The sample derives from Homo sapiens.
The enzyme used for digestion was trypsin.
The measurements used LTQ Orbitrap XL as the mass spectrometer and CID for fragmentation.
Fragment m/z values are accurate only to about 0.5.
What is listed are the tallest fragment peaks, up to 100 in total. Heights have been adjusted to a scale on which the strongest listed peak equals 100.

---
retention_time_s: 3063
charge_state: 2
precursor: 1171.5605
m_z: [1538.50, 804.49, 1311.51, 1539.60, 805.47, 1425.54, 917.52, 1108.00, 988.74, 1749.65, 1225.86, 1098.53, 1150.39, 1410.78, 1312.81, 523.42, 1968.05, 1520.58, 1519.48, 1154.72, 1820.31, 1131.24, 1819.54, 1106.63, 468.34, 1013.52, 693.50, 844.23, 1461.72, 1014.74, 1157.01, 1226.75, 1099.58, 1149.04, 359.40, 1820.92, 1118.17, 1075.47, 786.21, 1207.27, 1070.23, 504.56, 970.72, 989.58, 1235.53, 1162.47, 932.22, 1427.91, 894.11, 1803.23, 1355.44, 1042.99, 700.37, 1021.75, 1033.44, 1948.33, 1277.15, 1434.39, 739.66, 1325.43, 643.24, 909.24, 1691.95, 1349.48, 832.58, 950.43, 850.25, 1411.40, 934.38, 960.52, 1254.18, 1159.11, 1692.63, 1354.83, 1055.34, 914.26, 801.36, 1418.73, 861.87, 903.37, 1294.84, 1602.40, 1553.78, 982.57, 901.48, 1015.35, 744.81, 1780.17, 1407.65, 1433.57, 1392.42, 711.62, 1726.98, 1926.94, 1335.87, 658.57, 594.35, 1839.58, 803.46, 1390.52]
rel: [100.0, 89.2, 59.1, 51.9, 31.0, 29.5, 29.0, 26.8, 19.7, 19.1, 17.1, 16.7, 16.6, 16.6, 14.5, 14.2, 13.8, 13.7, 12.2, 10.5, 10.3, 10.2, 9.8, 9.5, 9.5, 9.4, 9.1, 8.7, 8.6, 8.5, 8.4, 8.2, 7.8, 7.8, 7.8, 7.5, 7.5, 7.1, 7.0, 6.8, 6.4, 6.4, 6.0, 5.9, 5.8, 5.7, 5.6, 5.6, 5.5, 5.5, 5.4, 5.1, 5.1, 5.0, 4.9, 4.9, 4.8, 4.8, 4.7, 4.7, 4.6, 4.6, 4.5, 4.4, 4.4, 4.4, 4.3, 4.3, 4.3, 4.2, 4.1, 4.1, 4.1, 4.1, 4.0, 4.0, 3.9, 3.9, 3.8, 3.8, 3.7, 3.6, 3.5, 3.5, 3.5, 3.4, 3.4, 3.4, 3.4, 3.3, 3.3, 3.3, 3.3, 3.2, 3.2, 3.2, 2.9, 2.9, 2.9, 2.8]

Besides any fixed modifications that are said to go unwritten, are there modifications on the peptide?
Yes. On the peptide: trioxidation on C7.

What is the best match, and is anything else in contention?
KGETFSC[Trioxidation]MVGHEALPLAFTQK
Certainty: high, 90%

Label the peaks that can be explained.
{"y(4)": 523.42, "y(5)": 594.35, "b(7)": 801.36, "y(7)": 804.49, "y(7) isotope": 805.47, "b(8)-H2O": 914.26, "y(8)": 917.52, "b(8)": 932.22, "y(9)-H2O": 970.72, "y(9)": 988.74, "y(9) isotope": 989.58, "b(9)-H2O": 1013.52, "b(20)++ or y(20)-H2O++": 1098.53, "y(20)++": 1108.00, "y(12)": 1311.51, "b(13)-H2O": 1407.65, "y(13)": 1410.78, "b(13)": 1425.54, "b(14)-H2O": 1520.58, "b(14)": 1538.50, "b(14) isotope": 1539.60, "y(17)": 1926.94}

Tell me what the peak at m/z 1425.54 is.
It is b(13) at m/z 1425.54: the first 13 residues (KGETFSCMVGHEA), charge 1+.

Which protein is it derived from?
Immunoglobulin alpha-2 heavy chain (P0DOX2), residues 409 to 429; the same sequence is also encoded elsewhere (other genes: 1).

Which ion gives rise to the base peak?
The m/z 1538.50 peak is b(14), meaning the first 14 residues (KGETFSCMVGHEAL), charge 1+.